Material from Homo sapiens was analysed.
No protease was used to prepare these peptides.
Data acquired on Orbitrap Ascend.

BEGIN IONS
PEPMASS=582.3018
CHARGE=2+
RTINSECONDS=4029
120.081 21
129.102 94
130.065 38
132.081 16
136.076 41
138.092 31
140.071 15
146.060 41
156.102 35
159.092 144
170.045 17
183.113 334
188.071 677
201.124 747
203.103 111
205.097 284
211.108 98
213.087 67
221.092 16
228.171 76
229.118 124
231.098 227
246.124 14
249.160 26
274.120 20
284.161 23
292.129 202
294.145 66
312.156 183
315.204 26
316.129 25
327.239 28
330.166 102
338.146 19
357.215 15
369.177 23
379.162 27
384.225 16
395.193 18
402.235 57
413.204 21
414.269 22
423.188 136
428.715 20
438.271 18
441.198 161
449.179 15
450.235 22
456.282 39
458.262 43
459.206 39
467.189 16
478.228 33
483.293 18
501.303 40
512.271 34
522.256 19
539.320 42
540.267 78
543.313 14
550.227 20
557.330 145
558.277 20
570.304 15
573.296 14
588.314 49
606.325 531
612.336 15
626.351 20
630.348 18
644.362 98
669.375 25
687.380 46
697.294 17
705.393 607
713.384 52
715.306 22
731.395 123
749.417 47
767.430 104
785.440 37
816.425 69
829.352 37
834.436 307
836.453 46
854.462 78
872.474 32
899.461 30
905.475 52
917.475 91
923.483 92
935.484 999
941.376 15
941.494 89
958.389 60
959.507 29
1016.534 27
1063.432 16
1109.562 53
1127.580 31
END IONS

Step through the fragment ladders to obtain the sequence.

The precursor at m/z 582.3018, charge 2+, has a neutral mass of 1162.589 Da.

Reading from the C-terminal end, the y series starts at water plus a proton (19.018):
y1 205.097: +186.079 = W
y2 292.129: +87.032 = S
y3 379.162: +87.033 = S
y4 478.228: +99.066 = V
y5 606.325: +128.097 = K
y6 705.393: +99.068 = V
y7 834.436: +129.043 = E
y8 935.484: +101.048 = T
Delta (MH+ - last y): 228.11 = a gap, perhaps D + L/I, or E + V, or M + P

b ladder, read from the N-terminal end, beginning with a proton (1.007):
b2 229.118: +228.111 = a gap, perhaps D + L/I, or E + V, or M + P
b3 330.166: +101.048 = T
b4 459.206: +129.040 = E
b5 558.277: +99.071 = V
b7 785.440: +227.163 = a gap, perhaps K + V
b8 872.474: +87.034 = S
b9 959.507: +87.033 = S
Gap from the last b ion to MH+ - H2O: 186.08 = W

Combined: {228.111}TEVKVSSW. These steps give only the mass of each gap.

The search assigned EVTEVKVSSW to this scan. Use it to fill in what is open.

EV weighs 228.111, for the gap of 228.111.
Its calculated mass is 1162.587 Da, and the precursor gives 1162.589.

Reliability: very high
Peak identities:
205.097	y(1)
292.129	y(2)
379.162	y(3)
478.228	y(4)
606.325	y(5)
705.393	y(6)
834.436	y(7)
935.484	y(8)
229.118	b(2)
330.166	b(3)
459.206	b(4)
558.277	b(5)
785.440	b(7)
872.474	b(8)
959.507	b(9)
274.120	y(2)-H2O
588.314	y(5)-H2O
687.380	y(6)-H2O
816.425	y(7)-H2O
917.475	y(8)-H2O
1016.534	y(9)-H2O
211.108	b(2)-H2O
312.156	b(3)-H2O
441.198	b(4)-H2O
540.267	b(5)-H2O
767.430	b(7)-H2O
854.462	b(8)-H2O
941.494	b(9)-H2O
201.124	a(2)
573.296	precursor-H2O^2
203.103	int. TE-CO
213.087	int. TE-H2O
228.171	int. VK
231.098	int. TE
315.204	int. KVS
327.239	int. VKV
357.215	int. EVK
402.235	int. KVSS
414.269	int. VKVS
456.282	int. EVKV
458.262	int. TEVK
159.092	Imm-W
Further peaks fit a co-eluting peptide: EAHETFNEW [z=2] - b(3) 338.146, b(4) 467.189, b(6) 715.306, b(7) 829.352, b(8) 958.389